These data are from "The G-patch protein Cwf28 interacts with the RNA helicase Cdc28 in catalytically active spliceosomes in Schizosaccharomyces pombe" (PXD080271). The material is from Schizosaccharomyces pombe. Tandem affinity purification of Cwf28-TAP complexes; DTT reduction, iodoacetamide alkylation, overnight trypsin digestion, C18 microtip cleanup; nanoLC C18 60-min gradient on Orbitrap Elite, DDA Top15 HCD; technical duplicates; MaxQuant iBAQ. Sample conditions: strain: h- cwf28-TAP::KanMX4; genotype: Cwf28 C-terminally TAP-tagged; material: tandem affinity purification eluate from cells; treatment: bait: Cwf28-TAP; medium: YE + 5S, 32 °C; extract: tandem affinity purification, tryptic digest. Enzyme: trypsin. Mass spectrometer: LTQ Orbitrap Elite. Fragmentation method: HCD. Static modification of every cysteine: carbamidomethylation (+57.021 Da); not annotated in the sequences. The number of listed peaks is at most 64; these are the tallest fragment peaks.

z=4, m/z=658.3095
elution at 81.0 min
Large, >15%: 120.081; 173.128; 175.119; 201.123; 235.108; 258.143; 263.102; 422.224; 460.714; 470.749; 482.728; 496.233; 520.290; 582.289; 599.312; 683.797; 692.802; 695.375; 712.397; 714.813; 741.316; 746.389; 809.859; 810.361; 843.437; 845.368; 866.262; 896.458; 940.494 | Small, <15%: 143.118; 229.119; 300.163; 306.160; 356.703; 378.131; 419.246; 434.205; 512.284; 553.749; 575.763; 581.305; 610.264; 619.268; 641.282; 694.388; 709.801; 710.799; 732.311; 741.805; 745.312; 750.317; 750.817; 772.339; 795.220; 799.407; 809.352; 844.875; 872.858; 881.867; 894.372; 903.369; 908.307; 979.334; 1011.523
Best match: SLGINNLLDFDFMDAPPPETLMR plus an aluminium ion in place of three protons (+23.958 Da), site not determined, probability 90%
Fragment assignments: 120.08 = immonium F; 173.13 = a2; 175.12 = y1; 201.12 = b2; 229.12 = int. LD; 235.11 = int. DF-CO; 258.14 = b3; 263.10 = int. DF; 306.16 = y2; 378.13 = int. DFD; 419.25 = y3; 422.22 = y7²⁺; 470.75 = y8²⁺; 520.29 = y4; 575.76 = y10²⁺; 581.31 = b6-H2O; 582.29 = b6-NH3; 599.31 = b6; 641.28 = y11²⁺; 694.39 = b7-H2O; 695.38 = b7-NH3; 712.40 = b7; 714.81 = y12²⁺; 746.39 = y6; 772.34 = y13²⁺; 843.44 = y7; 894.37 = y15-H2O²⁺; 903.37 = y15²⁺; 940.49 = b9; 1011.52 = y9